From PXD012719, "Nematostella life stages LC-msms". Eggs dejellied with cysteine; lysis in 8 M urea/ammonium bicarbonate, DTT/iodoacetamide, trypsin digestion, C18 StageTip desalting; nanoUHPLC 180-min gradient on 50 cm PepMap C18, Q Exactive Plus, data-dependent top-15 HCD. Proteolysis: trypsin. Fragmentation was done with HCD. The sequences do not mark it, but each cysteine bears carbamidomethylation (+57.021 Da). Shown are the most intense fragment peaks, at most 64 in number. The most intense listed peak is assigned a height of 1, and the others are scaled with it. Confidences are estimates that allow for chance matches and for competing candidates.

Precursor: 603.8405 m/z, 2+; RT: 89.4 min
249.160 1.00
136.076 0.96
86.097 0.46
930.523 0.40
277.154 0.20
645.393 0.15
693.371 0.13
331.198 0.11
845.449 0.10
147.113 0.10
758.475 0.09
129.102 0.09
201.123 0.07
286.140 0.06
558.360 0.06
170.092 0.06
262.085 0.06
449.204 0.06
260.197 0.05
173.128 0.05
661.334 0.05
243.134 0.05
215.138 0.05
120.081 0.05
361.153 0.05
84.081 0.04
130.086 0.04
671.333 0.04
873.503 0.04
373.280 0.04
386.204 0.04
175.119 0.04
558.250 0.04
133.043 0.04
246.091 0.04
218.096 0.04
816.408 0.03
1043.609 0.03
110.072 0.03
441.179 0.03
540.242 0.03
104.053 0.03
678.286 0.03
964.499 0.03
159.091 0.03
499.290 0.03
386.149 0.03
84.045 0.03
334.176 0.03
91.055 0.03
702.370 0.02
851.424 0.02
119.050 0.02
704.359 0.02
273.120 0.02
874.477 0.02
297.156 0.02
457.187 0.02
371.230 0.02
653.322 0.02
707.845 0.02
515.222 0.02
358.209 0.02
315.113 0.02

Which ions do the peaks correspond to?
147.11: y_1 +K
260.20: y_2 +L
373.28: y_3 +I
558.36: y_6 +GGA
645.39: y_7 +S
758.48: y_8 +L
873.50: y_9 +D
930.52: y_10 +G
1043.61: y_11 +L
277.15: b_2 +YL
334.18: b_3 +G
449.20: b_4 +D
129.10: y_1-H2O
130.09: y_1-NH3
371.23: y_8-NH3++
249.16: a_2
173.13: int LS-CO
201.12: int LS
273.12: int SGGA
286.14: int LGD
84.08: immonium K-NH3
86.10: immonium L/I
136.08: immonium Y

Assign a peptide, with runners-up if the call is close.
YLGDLSGGAILK
Match probability: 0.99
Also possible: n/a

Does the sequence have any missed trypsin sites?
No site was missed.

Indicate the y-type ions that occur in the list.
y1, y2, y3, y6, y7, y8, y9, y10 and y11.

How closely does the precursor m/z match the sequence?
The mass error is +0.7 ppm, as the calculated m/z is 603.8401.